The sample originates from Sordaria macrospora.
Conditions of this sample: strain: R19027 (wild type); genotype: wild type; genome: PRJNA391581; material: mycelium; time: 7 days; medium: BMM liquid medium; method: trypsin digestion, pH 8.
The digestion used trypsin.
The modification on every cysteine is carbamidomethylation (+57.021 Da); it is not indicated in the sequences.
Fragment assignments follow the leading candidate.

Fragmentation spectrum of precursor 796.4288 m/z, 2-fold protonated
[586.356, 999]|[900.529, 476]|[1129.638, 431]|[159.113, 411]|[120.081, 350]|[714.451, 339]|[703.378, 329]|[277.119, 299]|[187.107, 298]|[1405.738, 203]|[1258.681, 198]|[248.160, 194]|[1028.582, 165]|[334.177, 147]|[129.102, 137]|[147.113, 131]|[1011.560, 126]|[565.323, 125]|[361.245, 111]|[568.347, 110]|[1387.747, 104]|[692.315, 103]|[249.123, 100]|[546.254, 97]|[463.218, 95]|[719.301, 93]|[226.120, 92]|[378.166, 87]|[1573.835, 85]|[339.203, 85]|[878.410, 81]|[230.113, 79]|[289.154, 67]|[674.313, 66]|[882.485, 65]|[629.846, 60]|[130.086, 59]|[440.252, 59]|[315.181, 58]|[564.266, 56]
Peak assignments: y1 +K (147.113); y2 +T (248.160); y3 +L (361.245); y5 +PQ (586.356); y6 +K (714.451); y7 +W (900.529); y8 +Q (1028.582); y9 +T (1129.638); y9++ (565.323); y10 +E (1258.681); y10++ (629.846); y11 +F (1405.738); y11++ (703.378); b2 +SV (187.107); b3 +F (334.177); b4 +E (463.218); b5 +T (564.266); b7 +QW (878.410); y1-H2O (129.102); y1-NH3 (130.086); y5-H2O (568.347); y8-NH3 (1011.560); y11-H2O (1387.747); b5-H2O (546.254); b6-H2O (674.313); a2 (159.113); internal PQ (226.120); internal TQ (230.113); internal FE-CO (249.123); internal FE (277.119); internal WK (315.181); internal PQL (339.203); internal FET (378.166); internal PQLT (440.252); Imm-F (120.081)
Proposed peptide: SVFETQWKPQLTK
Confidence: very high
Modified residues: none
Molecular formula: C74H114N18O21
Explained intensity: 94%
Bond coverage: 10 of 12
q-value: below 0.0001
Species: Sordaria macrospora
Order not fixed by the main ion series: S1-V2, P9-Q10